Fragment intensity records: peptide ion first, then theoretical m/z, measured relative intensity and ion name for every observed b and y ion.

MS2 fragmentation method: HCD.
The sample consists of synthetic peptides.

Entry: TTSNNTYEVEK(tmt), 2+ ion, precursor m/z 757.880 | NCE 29
203.103 6 b2
376.276 42 y1
404.178 5 b4
505.318 74 y2
518.221 7 b5
604.387 75 y3
619.268 6 b6
733.429 94 y4
896.493 100 y5
997.540 46 y6
1111.583 23 y7
1225.626 4 y8
1312.658 5 y9

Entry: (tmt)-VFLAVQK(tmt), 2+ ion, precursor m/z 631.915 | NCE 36
329.239 100 b1
376.276 47 y1
476.307 72 b2
504.334 61 y2
589.391 55 b3
603.403 47 y3
660.428 64 b4
674.440 67 y4
759.497 40 b5
787.524 36 y5
887.555 17 b6
934.592 80 y6

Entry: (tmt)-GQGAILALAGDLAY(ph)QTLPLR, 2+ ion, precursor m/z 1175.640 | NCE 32
175.119 37 y1
287.192 19 b1
385.256 79 y3
415.250 36 b2
472.272 19 b3
498.340 19 y4
543.309 87 b4
599.388 12 y5
656.393 100 b5
727.446 11 y6
769.477 87 b6
840.514 91 b7
953.598 60 b8
970.476 9 y7
1024.635 44 b9
1041.513 14 y8
1081.657 10 b10
1154.597 78 y9
1196.684 51 b11
1269.624 11 y10
1309.768 11 b12
1326.645 43 y11
1380.805 10 b13
1397.682 38 y12
1510.766 26 y13
1581.804 34 y14
1623.834 5 b14
1694.888 24 y15
1807.972 6 y16
1879.009 4 y17
1966.025 6 b17

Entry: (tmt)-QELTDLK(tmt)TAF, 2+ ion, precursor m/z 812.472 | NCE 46
166.086 4 y1
237.123 1 y2
358.229 81 b1
487.271 100 b2
600.355 29 b3
643.890 2 b7++
694.414 1 b8++
695.429 10 y4
701.403 13 b4
808.513 10 y5
816.430 85 b5
923.540 2 y6
929.514 11 b6
1024.588 2 y7

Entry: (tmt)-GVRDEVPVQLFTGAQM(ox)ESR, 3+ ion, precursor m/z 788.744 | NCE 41
175.119 19 y1
262.151 34 y2
271.684 4 b3++
287.192 2 b1
329.198 36 b4++
386.260 4 b2
391.194 8 y3
393.719 71 b5++
443.253 27 b6++
491.780 67 b7++
538.229 2 y4
541.314 35 b8++
605.343 100 b9++
657.388 10 b4
661.885 23 b10++
735.419 4 b11++
737.325 2 y6
785.943 1 b12++
786.431 27 b5
794.346 5 y7
814.454 3 b13++
849.972 2 b14++
885.499 17 b6
895.394 4 y8
1042.462 2 y9
1081.620 12 b8
1209.679 10 b9

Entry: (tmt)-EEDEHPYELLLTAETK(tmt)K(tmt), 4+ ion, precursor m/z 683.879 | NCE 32
376.276 13 y1
417.794 12 y3++
435.196 39 b5++
482.316 13 y4++
483.722 8 b6++
517.834 31 y5++
565.254 19 b7++
568.358 84 y6++
603.282 45 b3
622.045 28 y12+++
624.900 100 y7++
629.775 63 b8++
667.731 3 y13+++
681.442 67 y8++
686.317 50 b9++
710.745 15 y14+++
732.325 41 b4
737.984 54 y9++
742.859 25 b10++
799.401 7 b11++
802.505 55 y10++
869.384 65 b5
884.037 21 y11++
932.563 45 y12++
1135.709 4 y6

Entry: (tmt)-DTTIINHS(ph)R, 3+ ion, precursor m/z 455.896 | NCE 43
175.119 100 y1
345.197 54 b1
446.245 53 b2
547.292 89 b3
660.377 13 b4

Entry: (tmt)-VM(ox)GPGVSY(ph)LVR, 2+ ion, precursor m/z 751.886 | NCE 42
175.119 100 y1
274.187 8 y2
329.239 52 b1
387.271 4 y3
476.274 7 b2
485.742 1 y8++
533.295 5 b3
630.301 10 y4
687.370 8 b5
717.333 7 y5
786.438 5 b6
816.402 3 y6
873.423 9 y7
970.476 14 y8
1027.497 16 y9
1328.652 2 b10